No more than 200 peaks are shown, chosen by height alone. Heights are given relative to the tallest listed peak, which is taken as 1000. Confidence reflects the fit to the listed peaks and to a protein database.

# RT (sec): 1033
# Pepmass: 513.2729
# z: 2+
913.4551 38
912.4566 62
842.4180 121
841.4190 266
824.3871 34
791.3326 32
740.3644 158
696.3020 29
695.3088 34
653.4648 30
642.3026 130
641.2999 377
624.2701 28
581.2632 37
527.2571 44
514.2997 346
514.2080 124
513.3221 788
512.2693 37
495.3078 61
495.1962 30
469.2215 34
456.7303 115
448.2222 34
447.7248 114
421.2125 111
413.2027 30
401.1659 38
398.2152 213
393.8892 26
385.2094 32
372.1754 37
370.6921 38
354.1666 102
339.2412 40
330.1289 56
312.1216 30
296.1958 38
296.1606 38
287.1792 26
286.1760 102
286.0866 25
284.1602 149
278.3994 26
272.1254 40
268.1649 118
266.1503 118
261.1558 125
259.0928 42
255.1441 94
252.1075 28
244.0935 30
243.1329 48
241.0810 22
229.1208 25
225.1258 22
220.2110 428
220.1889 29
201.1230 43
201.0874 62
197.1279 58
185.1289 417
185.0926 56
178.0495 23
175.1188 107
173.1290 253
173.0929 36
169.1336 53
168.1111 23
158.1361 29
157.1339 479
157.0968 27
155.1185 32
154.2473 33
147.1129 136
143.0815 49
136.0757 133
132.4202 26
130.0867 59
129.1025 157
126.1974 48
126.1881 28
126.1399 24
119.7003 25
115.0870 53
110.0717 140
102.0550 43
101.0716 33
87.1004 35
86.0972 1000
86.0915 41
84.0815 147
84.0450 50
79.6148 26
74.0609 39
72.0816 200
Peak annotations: 147.1129 y1 +K; 261.1558 y2 +N; 398.2152 y3 +H; 527.2571 y4 +E; 641.2999 y5 +N; 740.3644 y6 +V; 370.6921 y6++; 841.4190 y7 +T; 421.2125 y7++; 912.4566 y8 +A; 456.7303 y8++; 185.1289 b2 +LA; 286.1760 b3 +T; 129.1025 y1-H2O; 130.0867 y1-NH3; 624.2701 y5-NH3; 824.3871 y7-NH3; 447.7248 y8-H2O++; 268.1649 b3-H2O; 157.1339 a2; 173.0929 AT internal; 173.1290 TV-CO internal; 201.1230 TV internal; 244.0935 NE internal; 252.1075 HN internal; 495.1962 NEHN internal; 72.0816 immonium V; 74.0609 immonium T; 84.0450 immonium E-H2O; 84.0815 immonium K-NH3; 86.0972 immonium L/I; 102.0550 immonium E; 110.0717 immonium H; 87.1004 immonium L/I 13C; 158.1361 a2 13C; 287.1792 b3 13C; 448.2222 y8-H2O++ 13C; 642.3026 y5 13C; 842.4180 y7 13C; 913.4551 y8 13C
Call: LATVNEHNK
P(correct): 99%
Alternative assignments: none close
Mods: none; Monoisotopic mass: 1024.5302 Da; Matched intensity: 58%; Backbone bonds with an ion: 8 of 8; Precursor neutral mass: 1024.531 Da

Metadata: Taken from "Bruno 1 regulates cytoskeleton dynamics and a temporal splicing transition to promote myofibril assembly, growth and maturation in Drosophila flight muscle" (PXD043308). The biological material was derived from Drosophila melanogaster. The sample: material: flight muscle. The protease used was trypsin. Acquisition: HCD on Q Exactive HF.